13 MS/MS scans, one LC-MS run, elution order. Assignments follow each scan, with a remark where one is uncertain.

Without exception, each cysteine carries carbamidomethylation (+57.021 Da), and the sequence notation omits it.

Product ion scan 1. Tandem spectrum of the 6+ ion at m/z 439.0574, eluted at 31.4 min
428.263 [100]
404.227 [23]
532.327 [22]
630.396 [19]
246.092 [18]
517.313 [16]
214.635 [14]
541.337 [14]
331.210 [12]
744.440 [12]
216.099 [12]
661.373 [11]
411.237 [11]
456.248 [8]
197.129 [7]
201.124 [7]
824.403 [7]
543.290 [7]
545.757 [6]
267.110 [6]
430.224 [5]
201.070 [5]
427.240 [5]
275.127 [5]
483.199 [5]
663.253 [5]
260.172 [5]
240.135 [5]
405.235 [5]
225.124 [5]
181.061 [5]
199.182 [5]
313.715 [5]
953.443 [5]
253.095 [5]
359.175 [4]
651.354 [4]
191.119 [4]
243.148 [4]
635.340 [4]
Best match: LKELGITAGSHSAHHHESGHDPAAR(+14.02), 40%
Observed mass: 2628.301 Da
Peak assignments: y2 at 260.172, y3 at 331.210, y4 at 428.263, y4^2 at 214.635, y5 at 543.290, y8 at 824.403, y9 at 953.443, y10^2 at 545.757, b5 at 541.337, y2-17 at 243.148, y4-17 at 411.237, int AGS at 216.099, int PAA at 240.135, int HD at 253.095, int HE at 267.110, int HH at 275.127

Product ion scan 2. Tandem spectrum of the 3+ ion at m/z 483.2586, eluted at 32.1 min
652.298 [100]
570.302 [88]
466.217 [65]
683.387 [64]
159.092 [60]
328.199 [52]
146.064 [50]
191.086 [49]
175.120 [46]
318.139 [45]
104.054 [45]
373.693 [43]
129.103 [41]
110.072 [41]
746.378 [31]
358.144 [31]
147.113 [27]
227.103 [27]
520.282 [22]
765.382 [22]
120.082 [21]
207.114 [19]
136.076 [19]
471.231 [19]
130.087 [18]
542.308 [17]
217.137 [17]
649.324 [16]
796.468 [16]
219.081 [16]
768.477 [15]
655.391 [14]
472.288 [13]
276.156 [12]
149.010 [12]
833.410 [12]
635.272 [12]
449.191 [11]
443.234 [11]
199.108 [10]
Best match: VGRQEIIWGD(-18.01)HR, 85%
Molecular formula: C64H98N22O17
Theoretical neutral mass: 1446.7480 Da
Precursor mass error: +4.1 ppm
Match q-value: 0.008
Observed mass: 1446.754 Da
Order not shown by the fragments: V1-E5, G9-H11
Peak assignments: y1 at 175.120, y4 at 466.217, y5 at 652.298, y6 at 765.382, b5 at 570.302, b6 at 683.387, b7 at 796.468, y4-17 at 449.191, y5-17 at 635.272, y5-17^2 at 318.139, a2 at 129.103, a5 at 542.308, a6 at 655.391, a7 at 768.477, int GRQE at 471.231, H immonium at 110.072, W immonium at 159.092

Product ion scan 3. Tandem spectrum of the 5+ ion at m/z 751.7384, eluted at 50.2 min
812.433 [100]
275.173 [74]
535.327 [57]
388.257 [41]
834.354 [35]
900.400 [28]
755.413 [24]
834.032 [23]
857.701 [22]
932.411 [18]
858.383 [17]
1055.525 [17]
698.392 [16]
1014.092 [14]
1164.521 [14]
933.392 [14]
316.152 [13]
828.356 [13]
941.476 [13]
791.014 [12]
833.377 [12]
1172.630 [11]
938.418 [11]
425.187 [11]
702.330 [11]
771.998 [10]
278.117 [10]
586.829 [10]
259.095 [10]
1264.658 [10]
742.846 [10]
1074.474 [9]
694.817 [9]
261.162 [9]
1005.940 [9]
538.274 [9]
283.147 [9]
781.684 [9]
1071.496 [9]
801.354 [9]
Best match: SVEEPSRDYTHSNYSQEHSHEAQNEGGYFLAGK selected as M+1, 90%
Molecular formula: C160H229N47O59
Theoretical neutral mass: 3752.6364 Da
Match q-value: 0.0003
Observed mass: 3753.656 Da (M+1 peak)
Order not shown by the fragments: S1-E3, E4-D8, Y9-T10, H11-S12, N13-H20, A31-K33
Peak assignments: y3 at 275.173, y4 at 388.257, y5 at 535.327, y6 at 698.392, y7 at 755.413, y8 at 812.433, y9 at 941.476, y10 at 1055.525, b3 at 316.152, b8 at 900.400, b10 at 1164.521, b12^2 at 694.817, b20^3 at 791.014, b21^3 at 834.032, b22^3 at 857.701, int EE at 259.095, int FL at 261.162, int NY at 278.117, int GGYF at 425.187

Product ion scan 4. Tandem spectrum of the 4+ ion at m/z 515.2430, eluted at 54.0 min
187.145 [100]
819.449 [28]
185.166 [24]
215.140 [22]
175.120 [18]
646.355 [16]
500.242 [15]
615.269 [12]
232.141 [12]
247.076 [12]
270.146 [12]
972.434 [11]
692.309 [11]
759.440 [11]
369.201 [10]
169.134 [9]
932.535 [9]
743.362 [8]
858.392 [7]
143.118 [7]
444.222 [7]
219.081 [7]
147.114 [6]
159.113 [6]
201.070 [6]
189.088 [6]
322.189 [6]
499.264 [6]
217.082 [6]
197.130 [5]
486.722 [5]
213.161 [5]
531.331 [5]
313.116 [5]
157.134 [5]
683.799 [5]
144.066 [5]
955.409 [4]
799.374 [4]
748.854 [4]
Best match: TLMDTIN(-17.03)NTVNDKDMHGR, 35% or TLMDTINN(-17.03)TVNDKDMHGR, 35%
Observed mass: 2056.943 Da
Peak assignments (top candidate): y1 at 175.120, y2 at 232.141, y3 at 369.201, y4 at 500.242, y5 at 615.269, y6 at 743.362, y7 at 858.392, y8 at 972.434, y8^2 at 486.722, y12^2 at 692.309, y13^2 at 748.854, y14^2 at 799.374, b2 at 215.140, y8-17 at 955.409, y12-17^2 at 683.799, b2-18 at 197.130, a2 at 187.145, int DT-28 at 189.088, int DT at 217.082, int MD-28 at 219.081, int MD at 247.076, int N(-17.03)NT at 313.116

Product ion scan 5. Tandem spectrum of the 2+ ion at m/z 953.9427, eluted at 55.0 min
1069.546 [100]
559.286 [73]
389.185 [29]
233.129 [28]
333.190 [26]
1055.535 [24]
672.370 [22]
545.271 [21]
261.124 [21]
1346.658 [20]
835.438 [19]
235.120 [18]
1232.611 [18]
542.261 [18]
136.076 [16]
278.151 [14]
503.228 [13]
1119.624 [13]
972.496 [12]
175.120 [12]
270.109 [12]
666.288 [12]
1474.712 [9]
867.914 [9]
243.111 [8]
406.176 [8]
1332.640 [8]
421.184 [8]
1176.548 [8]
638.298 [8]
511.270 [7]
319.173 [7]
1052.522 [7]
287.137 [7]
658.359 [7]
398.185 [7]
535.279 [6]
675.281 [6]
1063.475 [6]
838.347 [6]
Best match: GDPYQNYPHYIPE(+14.02)GSR, 85%
Molecular formula: C86H119N23O27
Theoretical neutral mass: 1905.8646 Da
Precursor mass error: +3.3 ppm
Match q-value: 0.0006
Observed mass: 1905.871 Da
Order not shown by the fragments: G1-D2, P12-E13, G14-S15
Peak assignments: y1 at 175.120, y3 at 319.173, y5 at 559.286, y6 at 672.370, y7 at 835.438, y8 at 972.496, y9 at 1069.546, y9^2 at 535.279, y10 at 1232.611, y11 at 1346.658, y12 at 1474.712, y14^2 at 867.914, b3 at 270.109, b6 at 675.281, b7 at 838.347, y5-17 at 542.261, y9-17 at 1052.522, b11-17^2 at 666.288, int PY-28 at 233.129, int PH at 235.120, int QN at 243.111, int PY at 261.124, int PYQ at 389.185, int YPH at 398.185, int YQN at 406.176, int PYQN at 503.228, int PHYI at 511.270, Y immonium at 136.076

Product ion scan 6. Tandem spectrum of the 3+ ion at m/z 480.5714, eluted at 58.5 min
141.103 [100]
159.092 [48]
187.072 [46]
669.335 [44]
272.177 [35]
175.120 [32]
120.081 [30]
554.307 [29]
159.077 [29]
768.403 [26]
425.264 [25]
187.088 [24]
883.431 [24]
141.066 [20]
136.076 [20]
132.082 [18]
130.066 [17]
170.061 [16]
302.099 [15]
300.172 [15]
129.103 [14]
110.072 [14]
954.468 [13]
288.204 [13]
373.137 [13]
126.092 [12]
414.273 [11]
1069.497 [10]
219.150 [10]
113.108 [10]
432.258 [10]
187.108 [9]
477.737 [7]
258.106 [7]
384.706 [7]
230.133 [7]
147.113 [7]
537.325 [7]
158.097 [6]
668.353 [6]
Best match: LWADADVN(+0.98)EHLR, 98%
Molecular formula: C63H94N18O21
Theoretical neutral mass: 1438.6841 Da
Precursor mass error: +5.7 ppm
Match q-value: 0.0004
Observed mass: 1438.692 Da
Order not shown by the fragments: L1-W2
Peak assignments: y1 at 175.120, y2 at 288.204, y3 at 425.264, y4 at 554.307, y5 at 669.335, y6 at 768.403, y6^2 at 384.706, y7 at 883.431, y8 at 954.468, y8^2 at 477.737, y9 at 1069.497, b2 at 300.172, a2 at 272.177, int AD-28 at 159.077, int AD at 187.072, int DAD at 302.099, int ADAD at 373.137, H immonium at 110.072, W immonium at 159.092

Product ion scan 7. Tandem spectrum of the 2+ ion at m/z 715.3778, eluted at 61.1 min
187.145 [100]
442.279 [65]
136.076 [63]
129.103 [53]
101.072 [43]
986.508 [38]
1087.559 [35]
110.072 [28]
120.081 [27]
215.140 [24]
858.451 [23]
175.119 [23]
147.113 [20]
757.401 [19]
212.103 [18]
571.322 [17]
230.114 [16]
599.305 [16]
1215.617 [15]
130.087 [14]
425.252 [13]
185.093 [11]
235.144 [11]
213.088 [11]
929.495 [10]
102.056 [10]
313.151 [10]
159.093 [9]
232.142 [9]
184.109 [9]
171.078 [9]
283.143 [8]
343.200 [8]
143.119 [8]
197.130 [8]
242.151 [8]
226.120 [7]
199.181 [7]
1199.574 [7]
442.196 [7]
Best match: TIQTGATWEPLGR, 99%
Molecular formula: C63H100N18O20
Theoretical neutral mass: 1428.7361 Da
Precursor mass error: +3.4 ppm
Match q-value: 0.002
Observed mass: 1428.741 Da
Cleavage: one end was not made by the enzyme
Order not shown by the fragments: T1-I2, P10-L11
Peak assignments: y1 at 175.119, y2 at 232.142, y4 at 442.279, y5 at 571.322, y6 at 757.401, y7 at 858.451, y8 at 929.495, y9 at 986.508, y10 at 1087.559, y11 at 1215.617, b2 at 215.140, b3 at 343.200, y4-17 at 425.252, y11-18^2 at 599.305, b2-18 at 197.130, a2 at 187.145, int QT-18 at 212.103, int QT at 230.114, int IQ at 242.151, Q immonium at 101.072, E immonium at 102.056, W immonium at 159.093

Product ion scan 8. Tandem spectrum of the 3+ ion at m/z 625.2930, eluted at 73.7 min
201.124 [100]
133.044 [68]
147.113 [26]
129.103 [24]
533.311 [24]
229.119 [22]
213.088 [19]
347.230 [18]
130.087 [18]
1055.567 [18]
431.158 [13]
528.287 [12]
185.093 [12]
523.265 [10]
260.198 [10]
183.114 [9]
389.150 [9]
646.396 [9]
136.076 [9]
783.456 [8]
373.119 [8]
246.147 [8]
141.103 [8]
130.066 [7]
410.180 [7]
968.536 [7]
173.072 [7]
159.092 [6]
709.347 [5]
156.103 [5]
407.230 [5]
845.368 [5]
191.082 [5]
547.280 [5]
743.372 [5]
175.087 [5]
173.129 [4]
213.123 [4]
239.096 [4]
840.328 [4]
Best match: DLCPDW(+31.99)SGQHIWSLK, 85%
Molecular formula: C83H120N22O26S
Theoretical neutral mass: 1872.8465 Da
Precursor mass error: +5.7 ppm
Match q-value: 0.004
Observed mass: 1872.857 Da
Order not shown by the fragments: D1-L2, P4-W6, G8-Q9
Peak assignments: y1 at 147.113, y2 at 260.198, y3 at 347.230, y4 at 533.311, y5 at 646.396, y6 at 783.456, y8 at 968.536, y9 at 1055.567, y9^2 at 528.287, b2 at 229.119, b3 at 389.150, y1-18 at 129.103, y1-17 at 130.087, a2 at 201.124, int PD-28 at 185.093, int PD at 213.088, int CPD at 373.119, int SGQH at 410.180, int PDW(+31.99) at 431.158, C(cam) immonium at 133.044, W immonium at 159.092

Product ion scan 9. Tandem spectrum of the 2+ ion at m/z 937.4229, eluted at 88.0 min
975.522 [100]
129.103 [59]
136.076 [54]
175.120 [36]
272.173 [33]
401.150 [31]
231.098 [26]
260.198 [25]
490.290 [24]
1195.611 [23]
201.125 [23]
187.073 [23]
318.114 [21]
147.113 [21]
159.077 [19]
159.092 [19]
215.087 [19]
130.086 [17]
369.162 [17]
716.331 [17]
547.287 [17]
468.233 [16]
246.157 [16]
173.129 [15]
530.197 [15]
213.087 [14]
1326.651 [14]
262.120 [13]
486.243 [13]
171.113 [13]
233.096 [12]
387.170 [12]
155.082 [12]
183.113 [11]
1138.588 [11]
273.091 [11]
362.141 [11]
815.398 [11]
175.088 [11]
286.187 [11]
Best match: DAMTEMGYPGMTVTE(+14.02)VK, 60%
Observed mass: 1872.831 Da
Peak assignments: y1 at 147.113, y4 at 490.290, y9 at 975.522, y10 at 1138.588, y11 at 1195.611, y12 at 1326.651, b2 at 187.073, b3 at 318.114, y1-18 at 129.103, y1-17 at 130.086, b4-18 at 401.150, b5-18 at 530.197, a2 at 159.077, int PG at 155.082, int TV-28 at 173.129, int TV-18 at 183.113, int TV at 201.125, int TE-18 at 213.087, int MT-18 at 215.087, int TE at 231.098, int MT at 233.096, int MTE at 362.141, int PGMT at 387.170, int PGMTV at 486.243, Y immonium at 136.076

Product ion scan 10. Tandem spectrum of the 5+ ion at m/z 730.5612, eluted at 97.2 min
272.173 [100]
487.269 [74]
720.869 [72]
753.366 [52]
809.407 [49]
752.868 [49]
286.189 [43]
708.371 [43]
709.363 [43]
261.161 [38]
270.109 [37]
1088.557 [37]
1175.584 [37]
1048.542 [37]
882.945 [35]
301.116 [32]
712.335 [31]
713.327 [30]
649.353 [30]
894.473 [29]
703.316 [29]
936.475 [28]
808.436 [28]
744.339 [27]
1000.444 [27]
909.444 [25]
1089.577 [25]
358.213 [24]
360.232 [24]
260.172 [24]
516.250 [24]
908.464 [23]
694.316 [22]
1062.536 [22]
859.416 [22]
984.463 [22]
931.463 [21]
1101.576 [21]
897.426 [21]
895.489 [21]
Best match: TDLPGPFHITM(+15.99)SPDGSTLFISNQSGHSVTFVDAR selected as M+1, 50% or TDLP(+15.99)GPFHITMSPDGSTLFISNQSGHSVTFVDAR selected as M+1, 5%
Observed mass: 3647.770 Da (M+1 peak)
Peak assignments (top candidate): y6 at 708.371, y8 at 894.473, y10 at 1088.557, y11 at 1175.584, y14^2 at 752.868, y15^2 at 809.407, y16^2 at 882.945, y14-17^2 at 744.339, int PDG at 270.109, int PGPFHI at 649.353, y14^2+i at 753.366

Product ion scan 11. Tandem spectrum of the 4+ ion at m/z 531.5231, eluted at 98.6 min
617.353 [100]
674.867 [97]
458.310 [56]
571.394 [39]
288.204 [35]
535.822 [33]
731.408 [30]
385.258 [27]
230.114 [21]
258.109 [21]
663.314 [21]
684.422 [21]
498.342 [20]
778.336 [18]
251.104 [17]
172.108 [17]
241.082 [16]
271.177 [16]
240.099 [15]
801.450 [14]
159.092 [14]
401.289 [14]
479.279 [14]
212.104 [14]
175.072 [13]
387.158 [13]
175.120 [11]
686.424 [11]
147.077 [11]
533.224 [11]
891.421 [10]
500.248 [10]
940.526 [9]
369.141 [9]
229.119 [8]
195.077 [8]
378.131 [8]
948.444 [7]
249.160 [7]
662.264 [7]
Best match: SSTQEELDYLRDDLGLVR(+14.02), 80%
Observed mass: 2122.063 Da
Peak assignments: y2 at 288.204, y3 at 401.289, y4 at 458.310, y5 at 571.394, y6 at 686.424, y7 at 801.450, y8^2 at 479.279, y9^2 at 535.822, y10^2 at 617.353, y11^2 at 674.867, y12^2 at 731.408, b2 at 175.072, b5 at 533.224, b6 at 662.264, y1-17 at 172.108, y2-17 at 271.177, y8-17 at 940.526, b3-18 at 258.109, a2 at 147.077, int TQ-18 at 212.104, int LD at 229.119, int TQ at 230.114, int LRDD at 500.248

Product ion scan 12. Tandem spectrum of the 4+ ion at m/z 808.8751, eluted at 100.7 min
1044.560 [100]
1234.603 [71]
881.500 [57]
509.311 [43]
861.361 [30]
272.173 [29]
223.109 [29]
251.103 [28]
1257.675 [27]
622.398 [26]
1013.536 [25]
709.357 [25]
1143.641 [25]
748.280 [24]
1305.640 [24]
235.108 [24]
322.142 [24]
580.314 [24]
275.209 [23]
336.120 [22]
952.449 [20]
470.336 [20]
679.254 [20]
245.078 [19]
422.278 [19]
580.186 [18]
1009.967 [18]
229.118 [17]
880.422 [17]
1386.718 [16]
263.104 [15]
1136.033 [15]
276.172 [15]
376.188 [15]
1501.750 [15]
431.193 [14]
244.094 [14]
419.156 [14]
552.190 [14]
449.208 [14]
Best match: VDEDGYLSYAVDGSGNSDENVYAGMLSFKK selected as M+2, 90%
Molecular formula: C140H208N34O52S
Theoretical neutral mass: 3229.4398 Da
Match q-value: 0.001
Observed mass: 3231.471 Da (M+2 peak)
Order not shown by the fragments: V1-Y6, L7-V11, G13-S14, G15-S17, A23-M25
Peak assignments: y2 at 275.209, y3 at 422.278, y4 at 509.311, y5 at 622.398, y8 at 881.500, y9 at 1044.560, y10 at 1143.641, y11 at 1257.675, y12 at 1386.718, y13 at 1501.750, y16^2 at 880.422, y18^2 at 952.449, y19^2 at 1009.967, b6 at 679.254, b8-18 at 861.361, int SY-28 at 223.109, int YA at 235.108, int EN at 244.094, int DE at 245.078, int SY at 251.103, int FK at 276.172, int SYA at 322.142, int DGY at 336.120, int DGYL at 449.208

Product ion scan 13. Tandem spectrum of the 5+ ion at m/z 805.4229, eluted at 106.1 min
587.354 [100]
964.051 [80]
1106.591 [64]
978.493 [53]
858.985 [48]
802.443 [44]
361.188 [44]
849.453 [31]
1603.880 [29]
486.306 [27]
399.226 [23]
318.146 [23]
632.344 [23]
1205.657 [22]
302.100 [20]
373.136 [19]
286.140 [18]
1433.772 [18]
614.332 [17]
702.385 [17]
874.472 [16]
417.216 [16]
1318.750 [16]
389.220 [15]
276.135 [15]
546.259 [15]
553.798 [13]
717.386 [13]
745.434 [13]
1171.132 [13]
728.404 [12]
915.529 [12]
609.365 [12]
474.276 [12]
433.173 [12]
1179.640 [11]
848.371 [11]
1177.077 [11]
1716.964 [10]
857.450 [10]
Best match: VFNISALEAGEDPYGVESNTPIIGLDLVKEFDTPTLR selected as M+3, 98%
Molecular formula: C181H283N43O60
Theoretical neutral mass: 4019.0415 Da
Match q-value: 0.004
Observed mass: 4022.078 Da (M+3 peak)
Order not shown by the fragments: V1-N3, S5-A6, A9-V16, E17-T20, G24-L25, P34-R37
Peak assignments: y4 at 486.306, y5 at 587.354, y6 at 702.385, y7 at 849.453, y8 at 978.493, y9 at 1106.591, y9^2 at 553.798, y10 at 1205.657, y11 at 1318.750, y12 at 1433.772, y12^2 at 717.386, y14 at 1603.880, y14^2 at 802.443, y15 at 1716.964, y15^2 at 858.985, y16^2 at 915.529, y17^2 at 964.051, y21^2 at 1179.640, b3 at 361.188, b4 at 474.276, b6 at 632.344, b7 at 745.434, b8 at 874.472, y21-17^2 at 1171.132, b6-18 at 614.332, b7-17 at 728.404, b8-17 at 857.450, int GVE at 286.140, int GED at 302.100, int PYG at 318.146, int AGED at 373.136, int IGLD at 399.226, int PYGV at 417.216, int DPYG at 433.173, int PYGVE at 546.259, int PIIGLD at 609.365

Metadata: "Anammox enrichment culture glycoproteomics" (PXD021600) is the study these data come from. The study covers Candidatus Kuenenia stuttgartensis and Candidatus Brocadia sapporoensis. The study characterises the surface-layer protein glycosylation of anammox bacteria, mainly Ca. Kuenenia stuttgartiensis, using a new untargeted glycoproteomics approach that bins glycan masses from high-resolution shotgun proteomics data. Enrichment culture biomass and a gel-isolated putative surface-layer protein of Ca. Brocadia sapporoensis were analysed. Experimental condition: material: enrichment culture biomass. Digested with trypsin. Recorded with HCD fragmentation (instrument: Q Exactive).